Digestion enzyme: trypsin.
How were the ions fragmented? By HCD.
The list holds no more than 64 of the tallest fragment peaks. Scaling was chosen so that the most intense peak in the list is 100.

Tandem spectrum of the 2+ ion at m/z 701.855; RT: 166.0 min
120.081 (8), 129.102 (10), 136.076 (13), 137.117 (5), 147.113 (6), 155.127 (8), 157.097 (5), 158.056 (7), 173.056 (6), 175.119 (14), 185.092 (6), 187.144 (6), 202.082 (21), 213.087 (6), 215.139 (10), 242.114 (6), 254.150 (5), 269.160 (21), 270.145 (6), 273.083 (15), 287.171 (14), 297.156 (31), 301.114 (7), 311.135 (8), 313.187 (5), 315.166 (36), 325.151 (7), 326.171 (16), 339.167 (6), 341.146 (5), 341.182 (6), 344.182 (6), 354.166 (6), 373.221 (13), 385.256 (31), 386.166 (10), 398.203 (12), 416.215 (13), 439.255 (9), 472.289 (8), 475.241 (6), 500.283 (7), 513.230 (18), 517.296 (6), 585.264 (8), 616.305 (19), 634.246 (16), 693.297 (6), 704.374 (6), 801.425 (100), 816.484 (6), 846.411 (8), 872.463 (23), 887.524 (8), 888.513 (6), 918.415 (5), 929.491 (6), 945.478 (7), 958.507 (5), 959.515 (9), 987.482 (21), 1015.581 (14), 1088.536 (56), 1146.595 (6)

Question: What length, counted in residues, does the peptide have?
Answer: Length: 13 residues.

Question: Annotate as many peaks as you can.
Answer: {"175.119": "y1+", "385.256": "y3+", "500.283": "y4+", "704.374": "y6+", "801.425": "y7+", "872.463": "y8+", "987.482": "y9+", "1088.536": "y10+", "202.082": "b2+", "315.166": "b3+", "416.215": "b4+", "297.156": "b3-H2O+", "398.203": "b4-H2O+", "513.230": "b5-H2O+", "287.171": "a3+", "185.092": "internal DP-CO", "187.144": "internal TI-CO", "213.087": "internal DP", "215.139": "internal TI", "326.171": "internal DPL", "341.146": "internal DAPG", "120.081": "imm F"}

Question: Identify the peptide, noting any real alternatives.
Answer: [+43.0058]-GTITDAPGFDPLR, 99%

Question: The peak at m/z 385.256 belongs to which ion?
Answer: m/z 385.256 represents y3+, namely the last 3 residues (PLR), charge 1+.

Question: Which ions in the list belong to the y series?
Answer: y1, y3, y4, y6, y7, y8, y9 and y10.

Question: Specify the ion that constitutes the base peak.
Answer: The signal at m/z 801.425 is annotated y7+: the last 7 residues (PGFDPLR), charge 1+.